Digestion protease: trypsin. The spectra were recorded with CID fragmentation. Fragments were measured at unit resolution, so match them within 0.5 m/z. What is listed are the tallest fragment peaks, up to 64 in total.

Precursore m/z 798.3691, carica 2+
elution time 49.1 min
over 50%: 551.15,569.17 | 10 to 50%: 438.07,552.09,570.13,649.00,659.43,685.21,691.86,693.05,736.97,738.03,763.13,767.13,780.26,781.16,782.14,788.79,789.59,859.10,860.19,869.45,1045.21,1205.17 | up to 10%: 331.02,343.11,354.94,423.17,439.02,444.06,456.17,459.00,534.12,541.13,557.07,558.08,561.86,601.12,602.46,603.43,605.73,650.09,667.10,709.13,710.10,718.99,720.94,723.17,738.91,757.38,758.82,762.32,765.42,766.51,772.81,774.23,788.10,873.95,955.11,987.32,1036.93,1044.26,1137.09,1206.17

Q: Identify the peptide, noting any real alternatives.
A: FMLC[+57.0215]GGAPLSGDSQR
Chance of being right: 99%

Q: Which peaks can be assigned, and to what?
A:
534.12	b4-H2O+
561.86	y5+
649.00	y6+
659.43	y13++
709.13	a7+
718.99	b7-H2O+
736.97	b7+
738.03	b7+ M+1
762.32	y7+
859.10	y8+
860.19	y8+ M+1
987.32	y10+
1044.26	y11+

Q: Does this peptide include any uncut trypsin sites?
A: No missed sites.